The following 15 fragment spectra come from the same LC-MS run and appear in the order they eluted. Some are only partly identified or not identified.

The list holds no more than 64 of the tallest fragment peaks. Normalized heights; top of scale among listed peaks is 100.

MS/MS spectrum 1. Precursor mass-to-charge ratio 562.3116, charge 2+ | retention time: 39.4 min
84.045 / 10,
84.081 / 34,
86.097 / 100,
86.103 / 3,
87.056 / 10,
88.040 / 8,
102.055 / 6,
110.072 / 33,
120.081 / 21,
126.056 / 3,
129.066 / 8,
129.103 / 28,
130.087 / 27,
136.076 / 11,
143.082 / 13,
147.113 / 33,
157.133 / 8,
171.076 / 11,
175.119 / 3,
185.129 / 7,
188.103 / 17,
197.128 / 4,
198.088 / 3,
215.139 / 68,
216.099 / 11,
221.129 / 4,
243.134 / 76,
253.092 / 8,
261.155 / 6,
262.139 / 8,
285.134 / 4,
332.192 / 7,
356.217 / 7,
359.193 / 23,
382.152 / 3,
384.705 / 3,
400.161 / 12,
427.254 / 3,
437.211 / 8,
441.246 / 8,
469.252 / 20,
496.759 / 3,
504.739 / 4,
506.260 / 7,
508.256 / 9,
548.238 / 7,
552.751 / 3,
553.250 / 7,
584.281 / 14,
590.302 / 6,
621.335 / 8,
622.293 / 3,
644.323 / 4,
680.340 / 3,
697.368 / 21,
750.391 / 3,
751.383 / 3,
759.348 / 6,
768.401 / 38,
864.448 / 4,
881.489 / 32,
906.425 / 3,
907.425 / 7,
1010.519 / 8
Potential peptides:
- LEIALDHANK (almost certain)
Labelled peaks:
147.11 → y1
261.16 → y2
332.19 → y3
469.25 → y4
584.28 → y5
697.37 → y6
768.40 → y7
384.71 → y7²⁺
881.49 → y8
441.25 → y8²⁺
1010.52 → y9
243.13 → b2
356.22 → b3
427.25 → b4
129.10 → y1-H2O
130.09 → y1-NH3
680.34 → y6-NH3
750.39 → y7-H2O
751.38 → y7-NH3
864.45 → y8-NH3
496.76 → y9-H2O²⁺
215.14 → a2
157.13 → int(IA-CO)
185.13 → int(IA)
253.09 → int(DH)
437.21 → int(ALDH)
84.05 → E-H2O immonium
84.08 → K-NH3 immonium
86.10 → L/I immonium
87.06 → N immonium
88.04 → D immonium
102.06 → E immonium
110.07 → H immonium

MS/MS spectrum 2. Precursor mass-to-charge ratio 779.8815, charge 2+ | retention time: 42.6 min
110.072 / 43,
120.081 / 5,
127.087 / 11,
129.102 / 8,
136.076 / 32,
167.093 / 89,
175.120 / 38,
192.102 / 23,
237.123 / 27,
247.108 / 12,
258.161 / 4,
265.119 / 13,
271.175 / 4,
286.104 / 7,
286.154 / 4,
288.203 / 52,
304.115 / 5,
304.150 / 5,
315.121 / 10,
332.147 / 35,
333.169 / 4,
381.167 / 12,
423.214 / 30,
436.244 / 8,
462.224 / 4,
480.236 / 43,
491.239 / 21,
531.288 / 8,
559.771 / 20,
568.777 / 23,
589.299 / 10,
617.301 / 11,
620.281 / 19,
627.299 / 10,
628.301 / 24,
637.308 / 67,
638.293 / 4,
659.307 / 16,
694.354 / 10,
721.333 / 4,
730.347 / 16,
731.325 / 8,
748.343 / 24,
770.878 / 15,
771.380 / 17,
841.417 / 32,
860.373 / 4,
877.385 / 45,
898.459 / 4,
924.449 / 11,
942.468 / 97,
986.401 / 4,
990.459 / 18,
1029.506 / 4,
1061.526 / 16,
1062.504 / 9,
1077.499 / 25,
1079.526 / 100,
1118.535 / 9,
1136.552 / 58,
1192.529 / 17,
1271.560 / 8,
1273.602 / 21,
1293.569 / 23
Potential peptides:
- VWHH[+57.0215]TFYNELR (about even)
- VWH[+57.0215]HTFYNELR (less likely)
Positional isomers that this scan does not fully resolve.
Labelled peaks (top candidate):
175.12 → y1
288.20 → y2
531.29 → y4
694.35 → y5
841.42 → y6
942.47 → y7
1136.55 → y8
568.78 → y8²⁺
1273.60 → y9
637.31 → y9²⁺
730.35 → y10²⁺
286.15 → b2
423.21 → b3
617.30 → b4
1271.56 → b9
271.18 → y2-NH3
924.45 → y7-H2O
1118.54 → y8-H2O
559.77 → y8-H2O²⁺
628.30 → y9-H2O²⁺
258.16 → a2
589.30 → a4
770.88 → p-H2O²⁺
304.15 → int(HH[+57.0215]-CO)
332.15 → int(HH[+57.0215])
110.07 → H immonium
120.08 → F immonium
136.08 → Y immonium
771.38 → p-H2O²⁺ iso1

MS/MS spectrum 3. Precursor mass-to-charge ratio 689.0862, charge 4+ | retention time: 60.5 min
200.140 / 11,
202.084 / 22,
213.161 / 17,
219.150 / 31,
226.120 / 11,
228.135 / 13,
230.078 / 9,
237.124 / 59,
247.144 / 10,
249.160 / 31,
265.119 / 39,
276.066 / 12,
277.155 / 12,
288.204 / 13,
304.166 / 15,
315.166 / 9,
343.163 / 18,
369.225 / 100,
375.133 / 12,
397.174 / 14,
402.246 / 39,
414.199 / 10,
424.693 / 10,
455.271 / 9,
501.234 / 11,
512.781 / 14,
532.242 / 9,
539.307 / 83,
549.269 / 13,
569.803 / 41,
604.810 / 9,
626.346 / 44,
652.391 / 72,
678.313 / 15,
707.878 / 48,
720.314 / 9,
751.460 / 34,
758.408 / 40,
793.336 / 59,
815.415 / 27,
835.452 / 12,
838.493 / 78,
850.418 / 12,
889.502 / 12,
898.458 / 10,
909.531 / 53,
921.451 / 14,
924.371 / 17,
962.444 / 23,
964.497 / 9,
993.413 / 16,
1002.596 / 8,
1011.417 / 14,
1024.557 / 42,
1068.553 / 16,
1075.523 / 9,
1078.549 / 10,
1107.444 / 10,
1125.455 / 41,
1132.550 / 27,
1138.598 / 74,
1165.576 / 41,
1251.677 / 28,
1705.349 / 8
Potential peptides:
- YEK[+57.0215]AEDMSNLTYLNDASVLHNLR (about even)
- YE[+57.0215]KAEDMSNLTYLNDASVLHNLR (less likely)
- [+57.0215]-YEKAEDMSNLTYLNDASVLHNLR (less likely)
Positional isomers that this scan does not fully resolve.
Labelled peaks (top candidate):
288.20 → y2
402.25 → y3
539.31 → y4
652.39 → y5
751.46 → y6
838.49 → y7
909.53 → y8
455.27 → y8²⁺
1024.56 → y9
512.78 → y9²⁺
1138.60 → y10
569.80 → y10²⁺
1251.68 → y11
626.35 → y11²⁺
707.88 → y12²⁺
758.41 → y13²⁺
549.27 → b4
678.31 → b5
793.34 → b6
397.17 → b6²⁺
924.37 → b7
1011.42 → b8
1125.46 → b9
532.24 → b4-NH3
1107.44 → b9-H2O
265.12 → a2
200.14 → int(NL-CO)
202.08 → int(SN)
213.16 → int(VL)
228.14 → int(NL)
230.08 → int(ND)
249.16 → int(YL-CO)
277.16 → int(YL)
315.17 → int(EK[+57.0215])
343.16 → int(LND)
414.20 → int(LNDA)
501.23 → int(K[+57.0215]AED)

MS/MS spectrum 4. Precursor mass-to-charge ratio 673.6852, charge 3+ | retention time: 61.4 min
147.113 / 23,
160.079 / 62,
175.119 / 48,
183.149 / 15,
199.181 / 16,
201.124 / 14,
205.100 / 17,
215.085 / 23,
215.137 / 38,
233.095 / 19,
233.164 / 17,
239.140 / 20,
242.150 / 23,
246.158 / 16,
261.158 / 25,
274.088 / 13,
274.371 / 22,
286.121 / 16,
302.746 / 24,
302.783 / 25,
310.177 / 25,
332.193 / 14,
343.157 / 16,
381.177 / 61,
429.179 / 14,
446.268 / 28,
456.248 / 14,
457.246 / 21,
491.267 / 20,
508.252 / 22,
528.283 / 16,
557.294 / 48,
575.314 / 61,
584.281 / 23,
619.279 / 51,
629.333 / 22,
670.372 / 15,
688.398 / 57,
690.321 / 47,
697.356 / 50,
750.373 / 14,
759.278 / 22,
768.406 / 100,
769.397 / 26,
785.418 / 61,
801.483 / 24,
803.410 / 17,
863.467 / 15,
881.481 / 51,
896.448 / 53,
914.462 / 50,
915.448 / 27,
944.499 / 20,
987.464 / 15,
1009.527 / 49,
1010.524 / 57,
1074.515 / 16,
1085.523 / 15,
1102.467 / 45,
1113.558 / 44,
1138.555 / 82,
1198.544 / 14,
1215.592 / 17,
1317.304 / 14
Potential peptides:
- KLEADIN[-17.0265]ELEIALDHANK (more likely than not)
Labelled peaks:
147.11 → y1
261.16 → y2
332.19 → y3
584.28 → y5
697.36 → y6
768.41 → y7
881.48 → y8
1010.52 → y9
557.29 → b5
670.37 → b6
896.45 → b8
1009.53 → b9
1138.56 → b10
863.47 → y8-H2O
750.37 → b7-NH3

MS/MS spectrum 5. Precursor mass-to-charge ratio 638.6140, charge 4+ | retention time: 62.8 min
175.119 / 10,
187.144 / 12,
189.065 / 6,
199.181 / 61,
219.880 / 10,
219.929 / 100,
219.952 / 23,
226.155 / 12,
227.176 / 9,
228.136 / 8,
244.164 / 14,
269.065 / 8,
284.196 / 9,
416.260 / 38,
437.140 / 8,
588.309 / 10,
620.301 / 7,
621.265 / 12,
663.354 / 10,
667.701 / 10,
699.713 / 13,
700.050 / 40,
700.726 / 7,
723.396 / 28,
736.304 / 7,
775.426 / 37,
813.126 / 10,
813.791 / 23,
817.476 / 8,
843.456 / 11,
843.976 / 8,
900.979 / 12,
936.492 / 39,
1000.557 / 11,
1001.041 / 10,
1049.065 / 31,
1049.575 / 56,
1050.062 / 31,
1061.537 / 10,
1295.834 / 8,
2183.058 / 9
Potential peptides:
- ILGVAPKADLEETGRVLSIGDGIAR with an M+1 precursor (almost certain)
Labelled peaks:
175.12 → y1
416.26 → y4
588.31 → y6
843.46 → y16²⁺
900.98 → y17²⁺
936.49 → y18²⁺
1000.56 → y19²⁺
1049.07 → y20²⁺
699.71 → y20³⁺
723.40 → y21³⁺
775.43 → y23³⁺
813.13 → y24³⁺
227.18 → b2
284.20 → b3
199.18 → a2
226.16 → int(PK)
228.14 → int(GVA)
700.05 → y20³⁺ iso1
1049.58 → y20²⁺ iso1

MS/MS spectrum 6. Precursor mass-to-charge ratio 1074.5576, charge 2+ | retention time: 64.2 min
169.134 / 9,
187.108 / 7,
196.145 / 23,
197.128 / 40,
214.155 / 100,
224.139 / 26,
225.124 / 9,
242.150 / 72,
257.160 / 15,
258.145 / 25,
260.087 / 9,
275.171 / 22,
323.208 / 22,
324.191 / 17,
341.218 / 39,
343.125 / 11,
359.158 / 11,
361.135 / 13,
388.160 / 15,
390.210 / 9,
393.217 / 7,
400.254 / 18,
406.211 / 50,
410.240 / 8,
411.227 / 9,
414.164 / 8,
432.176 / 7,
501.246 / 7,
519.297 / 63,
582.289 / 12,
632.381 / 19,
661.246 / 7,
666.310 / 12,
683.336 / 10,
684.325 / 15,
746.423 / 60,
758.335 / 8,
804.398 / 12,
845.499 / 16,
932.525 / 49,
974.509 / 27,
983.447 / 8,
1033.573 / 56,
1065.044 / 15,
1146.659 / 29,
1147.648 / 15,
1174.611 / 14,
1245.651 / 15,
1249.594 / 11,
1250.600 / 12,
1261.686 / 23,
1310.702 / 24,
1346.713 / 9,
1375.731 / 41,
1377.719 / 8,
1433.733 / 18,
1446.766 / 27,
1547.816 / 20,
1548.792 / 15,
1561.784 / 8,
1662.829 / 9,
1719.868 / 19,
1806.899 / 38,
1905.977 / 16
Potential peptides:
- QIVSGDTANDLTSVNILMQK with an M+1 precursor (almost certain)
Labelled peaks:
275.17 → y2
406.21 → y3
519.30 → y4
632.38 → y5
746.42 → y6
845.50 → y7
932.53 → y8
1033.57 → y9
1146.66 → y10
1261.69 → y11
1375.73 → y12
1446.77 → y13
1547.82 → y14
1662.83 → y15
1719.87 → y16
1806.90 → y17
1905.98 → y18
242.15 → b2
341.22 → b3
257.16 → y2-H2O
258.15 → y2-NH3
224.14 → b2-H2O
225.12 → b2-NH3
323.21 → b3-H2O
324.19 → b3-NH3
410.24 → b4-H2O
411.23 → b4-NH3
582.29 → b6-H2O
683.34 → b7-H2O
684.33 → b7-NH3
983.45 → b10-H2O
214.16 → a2
1065.04 → p-H2O²⁺
187.11 → int(VS)
260.09 → int(SGD)
359.16 → int(VSGD)
361.14 → int(SGDT)

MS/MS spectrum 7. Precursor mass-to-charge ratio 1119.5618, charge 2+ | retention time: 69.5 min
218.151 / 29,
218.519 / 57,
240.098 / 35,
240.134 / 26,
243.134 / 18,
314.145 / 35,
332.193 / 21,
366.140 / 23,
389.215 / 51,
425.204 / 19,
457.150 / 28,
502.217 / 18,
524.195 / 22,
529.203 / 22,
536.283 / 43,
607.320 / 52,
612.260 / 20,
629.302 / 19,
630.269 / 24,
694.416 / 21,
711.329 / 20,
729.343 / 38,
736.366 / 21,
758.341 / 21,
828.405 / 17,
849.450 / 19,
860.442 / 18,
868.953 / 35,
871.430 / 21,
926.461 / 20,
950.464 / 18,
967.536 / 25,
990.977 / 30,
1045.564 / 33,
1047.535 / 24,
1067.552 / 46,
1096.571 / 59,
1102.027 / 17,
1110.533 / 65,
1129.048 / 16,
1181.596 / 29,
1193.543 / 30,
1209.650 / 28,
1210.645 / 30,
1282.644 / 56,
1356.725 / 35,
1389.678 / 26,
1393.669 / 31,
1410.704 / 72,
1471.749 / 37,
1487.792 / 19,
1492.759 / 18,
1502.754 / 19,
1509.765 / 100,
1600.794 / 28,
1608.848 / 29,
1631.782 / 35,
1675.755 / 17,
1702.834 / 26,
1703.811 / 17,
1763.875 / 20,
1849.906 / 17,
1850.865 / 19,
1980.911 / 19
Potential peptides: no peptide assigned

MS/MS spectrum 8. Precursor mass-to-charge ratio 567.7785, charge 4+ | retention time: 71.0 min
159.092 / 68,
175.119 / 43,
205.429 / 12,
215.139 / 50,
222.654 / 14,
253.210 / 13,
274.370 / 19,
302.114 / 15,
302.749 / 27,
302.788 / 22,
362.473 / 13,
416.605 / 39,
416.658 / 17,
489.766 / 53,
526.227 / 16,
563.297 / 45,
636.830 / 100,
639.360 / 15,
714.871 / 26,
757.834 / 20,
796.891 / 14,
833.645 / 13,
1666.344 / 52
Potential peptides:
- EIWDMYGVFFANHPDLRR with an M+2 precursor (highly likely)
Labelled peaks:
175.12 → y1
222.65 → y3²⁺
489.77 → y8²⁺
563.30 → y9²⁺
636.83 → y10²⁺
714.87 → y12²⁺
639.36 → y5-NH3
526.23 → b4-H2O
215.14 → a2
302.11 → int(WD)
159.09 → W immonium

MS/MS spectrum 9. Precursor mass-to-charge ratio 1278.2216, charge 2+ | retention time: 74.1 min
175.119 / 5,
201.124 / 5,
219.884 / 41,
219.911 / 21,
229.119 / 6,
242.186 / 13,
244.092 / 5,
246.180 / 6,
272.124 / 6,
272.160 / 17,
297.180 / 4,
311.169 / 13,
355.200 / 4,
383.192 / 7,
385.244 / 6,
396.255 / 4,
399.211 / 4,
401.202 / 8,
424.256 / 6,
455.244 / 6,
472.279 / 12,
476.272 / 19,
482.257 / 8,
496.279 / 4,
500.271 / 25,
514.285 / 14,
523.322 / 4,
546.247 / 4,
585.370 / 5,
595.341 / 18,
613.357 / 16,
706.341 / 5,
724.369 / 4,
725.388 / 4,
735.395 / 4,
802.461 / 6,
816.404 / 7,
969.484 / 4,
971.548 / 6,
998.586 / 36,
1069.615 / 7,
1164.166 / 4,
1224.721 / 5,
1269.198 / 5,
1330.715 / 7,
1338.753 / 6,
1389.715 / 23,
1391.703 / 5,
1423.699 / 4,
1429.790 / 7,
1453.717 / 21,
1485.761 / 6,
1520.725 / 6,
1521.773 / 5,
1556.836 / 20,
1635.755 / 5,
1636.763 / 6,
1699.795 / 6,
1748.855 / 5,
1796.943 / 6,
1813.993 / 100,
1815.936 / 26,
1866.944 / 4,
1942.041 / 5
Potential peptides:
- VETGLLKPGMVVNFAPVNLVTEVK with an M+1 precursor (almost certain)
Labelled peaks:
246.18 → y2
476.27 → y4
802.46 → y7
998.59 → y9
1069.62 → y10
1330.72 → y12
1429.79 → y13
1813.99 → y17
971.55 → y18²⁺
229.12 → b2
500.27 → b5
613.36 → b6
1224.72 → b12
1338.75 → b13
1556.84 → b15
1796.94 → y17-NH3
482.26 → b5-H2O
595.34 → b6-H2O
201.12 → a2
472.28 → a5
1269.20 → p-NH3²⁺
242.19 → int(LK)
272.16 → int(TGL)
311.17 → int(PVN)
385.24 → int(TGLL)
401.20 → int(ETGL)
424.26 → int(PVNL)
523.32 → int(PVNLV)

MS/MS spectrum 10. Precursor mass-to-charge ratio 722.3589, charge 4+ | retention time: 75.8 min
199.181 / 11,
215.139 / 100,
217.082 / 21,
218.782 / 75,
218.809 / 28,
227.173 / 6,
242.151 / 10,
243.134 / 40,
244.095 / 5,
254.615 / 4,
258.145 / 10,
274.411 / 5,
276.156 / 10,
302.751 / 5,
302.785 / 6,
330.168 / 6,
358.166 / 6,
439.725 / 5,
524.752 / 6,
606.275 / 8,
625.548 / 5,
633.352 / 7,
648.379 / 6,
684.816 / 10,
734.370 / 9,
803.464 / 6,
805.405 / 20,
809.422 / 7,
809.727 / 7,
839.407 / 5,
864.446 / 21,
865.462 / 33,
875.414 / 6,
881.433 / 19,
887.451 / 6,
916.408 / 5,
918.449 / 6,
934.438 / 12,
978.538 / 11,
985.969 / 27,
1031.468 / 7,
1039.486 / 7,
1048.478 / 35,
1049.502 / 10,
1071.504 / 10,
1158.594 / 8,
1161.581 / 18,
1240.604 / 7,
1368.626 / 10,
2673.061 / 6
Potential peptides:
- LESELQTLHSDLDELLNEAKNSEEK with an M+2 precursor (almost certain)
Labelled peaks:
276.16 → y2
606.28 → y5
734.37 → y6
805.41 → y7
934.44 → y8
1048.48 → y9
524.75 → y9²⁺
1161.58 → y10
985.97 → y17²⁺
809.42 → y21³⁺
881.43 → y23³⁺
243.13 → b2
330.17 → b3
1240.60 → b22²⁺
258.15 → y2-H2O
1031.47 → y9-NH3
215.14 → a2
217.08 → int(ES)
242.15 → int(LQ)
244.10 → int(NE)

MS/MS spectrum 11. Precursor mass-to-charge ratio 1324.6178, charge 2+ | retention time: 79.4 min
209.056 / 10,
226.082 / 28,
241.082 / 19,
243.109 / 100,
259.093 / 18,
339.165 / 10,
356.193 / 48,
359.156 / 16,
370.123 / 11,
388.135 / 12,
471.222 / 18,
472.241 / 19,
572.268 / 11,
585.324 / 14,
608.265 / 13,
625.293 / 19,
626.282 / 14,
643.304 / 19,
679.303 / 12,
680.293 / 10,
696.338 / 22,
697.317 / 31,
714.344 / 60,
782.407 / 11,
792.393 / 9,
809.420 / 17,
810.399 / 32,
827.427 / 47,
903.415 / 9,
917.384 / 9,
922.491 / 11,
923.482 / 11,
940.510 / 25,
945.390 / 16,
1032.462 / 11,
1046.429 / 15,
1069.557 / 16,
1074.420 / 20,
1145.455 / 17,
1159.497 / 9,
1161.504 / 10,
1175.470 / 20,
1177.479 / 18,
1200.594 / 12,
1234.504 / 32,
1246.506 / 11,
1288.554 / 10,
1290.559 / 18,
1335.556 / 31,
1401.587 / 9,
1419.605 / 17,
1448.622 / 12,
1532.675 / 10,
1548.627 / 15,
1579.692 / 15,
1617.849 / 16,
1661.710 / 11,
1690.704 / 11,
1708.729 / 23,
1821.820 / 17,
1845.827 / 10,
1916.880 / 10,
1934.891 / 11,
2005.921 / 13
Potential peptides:
- NQIDTAALIEMLTGK[+57.0215]GEEEEEEAA (about even)
- NQIDTAALIEMLTGKGE[+57.0215]EEEEEAA (less likely)
- NQIDTAALIEMLTGKGEE[+57.0215]EEEEAA (less likely)
- NQIDTAALIEMLTGKGEEEEEE[+57.0215]AA (less likely)
Positional isomers that this scan does not fully resolve.
Labelled peaks (top candidate):
1177.48 → y10
1234.50 → y11
1335.56 → y12
1448.62 → y13
1579.69 → y14
1708.73 → y15
1821.82 → y16
1934.89 → y17
2005.92 → y18
243.11 → b2
356.19 → b3
471.22 → b4
572.27 → b5
643.30 → b6
714.34 → b7
827.43 → b8
940.51 → b9
1069.56 → b10
1200.59 → b11
1690.70 → y15-H2O
1916.88 → y17-H2O
226.08 → b2-NH3
339.17 → b3-NH3
625.29 → b6-H2O
626.28 → b6-NH3
696.34 → b7-H2O
697.32 → b7-NH3
809.42 → b8-H2O
810.40 → b8-NH3
922.49 → b9-H2O
923.48 → b9-NH3
241.08 → int(EE-H2O)
259.09 → int(EE)
359.16 → int(DTAA)
370.12 → int(EEE-H2O)
388.14 → int(EEE)

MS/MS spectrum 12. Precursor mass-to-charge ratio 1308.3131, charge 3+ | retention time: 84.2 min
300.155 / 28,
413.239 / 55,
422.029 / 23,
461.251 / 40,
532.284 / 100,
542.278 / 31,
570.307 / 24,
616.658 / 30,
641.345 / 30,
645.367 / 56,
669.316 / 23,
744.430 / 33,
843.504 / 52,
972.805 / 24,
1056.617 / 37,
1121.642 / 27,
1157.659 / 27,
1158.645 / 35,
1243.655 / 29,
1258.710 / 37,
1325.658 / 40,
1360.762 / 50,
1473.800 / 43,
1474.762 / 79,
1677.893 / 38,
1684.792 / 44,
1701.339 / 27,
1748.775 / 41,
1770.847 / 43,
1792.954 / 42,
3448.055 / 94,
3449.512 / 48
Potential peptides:
- TFGGHSEQENTLNQLLVEMDGFNTTTNVVVLAATNR with an M+2 precursor (more likely than not)
- TFGGHSEQEN[+0.9840]TLNQLLVEMDGFNTTTNVVVLAATNR with an M+1 precursor (less likely)
- TFGGHSEQENTLN[+0.9840]QLLVEMDGFNTTTNVVVLAATNR with an M+1 precursor (less likely)
The 1 Da shift has two readings: isotope or deamidation.
Labelled peaks (top candidate):
461.25 → y4
532.28 → y5
645.37 → y6
744.43 → y7
843.50 → y8
1056.62 → y10
1157.66 → y11
1258.71 → y12
1473.80 → y14
1677.89 → y16
1474.76 → y27²⁺

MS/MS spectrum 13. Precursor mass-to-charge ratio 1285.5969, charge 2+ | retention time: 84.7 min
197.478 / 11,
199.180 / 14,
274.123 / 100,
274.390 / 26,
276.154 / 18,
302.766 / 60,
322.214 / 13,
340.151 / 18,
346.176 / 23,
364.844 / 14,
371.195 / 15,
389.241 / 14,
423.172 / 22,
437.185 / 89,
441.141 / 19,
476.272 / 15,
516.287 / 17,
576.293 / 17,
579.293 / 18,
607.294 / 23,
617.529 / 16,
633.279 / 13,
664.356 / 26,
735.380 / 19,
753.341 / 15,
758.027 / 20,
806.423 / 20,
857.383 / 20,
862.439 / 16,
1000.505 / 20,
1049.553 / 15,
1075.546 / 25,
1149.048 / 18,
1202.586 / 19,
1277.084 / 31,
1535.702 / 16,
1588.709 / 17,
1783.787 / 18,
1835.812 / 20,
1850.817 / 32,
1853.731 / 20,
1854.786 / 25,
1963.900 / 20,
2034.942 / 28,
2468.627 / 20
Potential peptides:
- LC[+57.0215]YVALDFEQEMATAAASTSLEK, carrying a sodium ion in place of a proton (+21.982 Da) at an undetermined site (highly likely)
Labelled peaks:
276.15 → y2
389.24 → y3
476.27 → y4
664.36 → y6
735.38 → y7
806.42 → y8
1049.55 → y11
1588.71 → y15
1850.82 → y17
1963.90 → y18
2034.94 → y19
1149.05 → y21²⁺
274.12 → b2
437.19 → b3
607.29 → b5
1835.81 → b16
1277.08 → p-NH3²⁺
423.17 → int(C[+57.0215]YV)

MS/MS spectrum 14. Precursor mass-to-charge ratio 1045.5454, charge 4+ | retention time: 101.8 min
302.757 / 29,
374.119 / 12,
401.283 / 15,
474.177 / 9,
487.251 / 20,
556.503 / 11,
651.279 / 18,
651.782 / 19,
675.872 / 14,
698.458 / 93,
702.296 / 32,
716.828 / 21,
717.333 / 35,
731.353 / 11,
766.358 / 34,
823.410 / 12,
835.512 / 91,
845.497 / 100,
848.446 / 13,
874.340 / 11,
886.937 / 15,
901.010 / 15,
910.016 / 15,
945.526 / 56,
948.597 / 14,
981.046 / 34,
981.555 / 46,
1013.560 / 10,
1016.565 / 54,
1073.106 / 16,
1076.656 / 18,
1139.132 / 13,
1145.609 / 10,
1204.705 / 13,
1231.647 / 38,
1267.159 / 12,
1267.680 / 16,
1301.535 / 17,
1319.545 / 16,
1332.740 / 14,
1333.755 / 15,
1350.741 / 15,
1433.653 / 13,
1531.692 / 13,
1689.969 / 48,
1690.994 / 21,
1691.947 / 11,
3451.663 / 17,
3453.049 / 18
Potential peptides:
- TQDEEVGDGTTSVIVLAGEMLAAAEPFLQQQIHPTVIIR with an M+2 precursor (almost certain)
Labelled peaks:
401.28 → y3
698.46 → y6
835.51 → y7
948.60 → y8
1076.66 → y9
1204.71 → y10
1689.97 → y14
845.50 → y14²⁺
910.02 → y15²⁺
945.53 → y16²⁺
981.05 → y17²⁺
1016.57 → y18²⁺
1073.11 → y19²⁺
1231.65 → y22²⁺
1267.16 → y23²⁺
474.18 → b4
702.30 → b6
874.34 → b8
1319.55 → b13
1531.69 → b15
901.01 → y15-H2O²⁺
1301.54 → b13-H2O
374.12 → int(DEE)
487.25 → int(EPFL)
981.56 → y17²⁺ iso1

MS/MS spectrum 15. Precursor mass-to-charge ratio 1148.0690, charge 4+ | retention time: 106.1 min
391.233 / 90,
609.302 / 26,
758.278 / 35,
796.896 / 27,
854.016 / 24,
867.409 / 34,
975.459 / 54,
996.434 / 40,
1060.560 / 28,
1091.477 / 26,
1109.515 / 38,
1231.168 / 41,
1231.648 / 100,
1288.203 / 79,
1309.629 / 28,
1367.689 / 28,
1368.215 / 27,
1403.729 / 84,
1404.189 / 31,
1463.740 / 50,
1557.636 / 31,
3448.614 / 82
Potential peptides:
- EGIEWTFIDFGMDLQLC[+57.0215]IDLIEKPMGILSILEEESMFPK with an M+2 precursor (about even)
Labelled peaks:
391.23 → y3
609.30 → y5
996.43 → y8
1109.52 → y9
1309.63 → y11

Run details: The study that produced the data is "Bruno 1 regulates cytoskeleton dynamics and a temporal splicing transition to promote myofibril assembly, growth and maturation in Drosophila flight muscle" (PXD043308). Species of origin: Drosophila melanogaster. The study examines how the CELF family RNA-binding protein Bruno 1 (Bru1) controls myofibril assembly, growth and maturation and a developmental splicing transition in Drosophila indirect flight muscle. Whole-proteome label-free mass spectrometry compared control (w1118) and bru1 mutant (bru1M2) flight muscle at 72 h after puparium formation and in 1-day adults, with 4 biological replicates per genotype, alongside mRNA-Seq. The sample: material: flight muscle. The proteins underwent trypsin digestion. These are HCD spectra acquired on Q Exactive HF.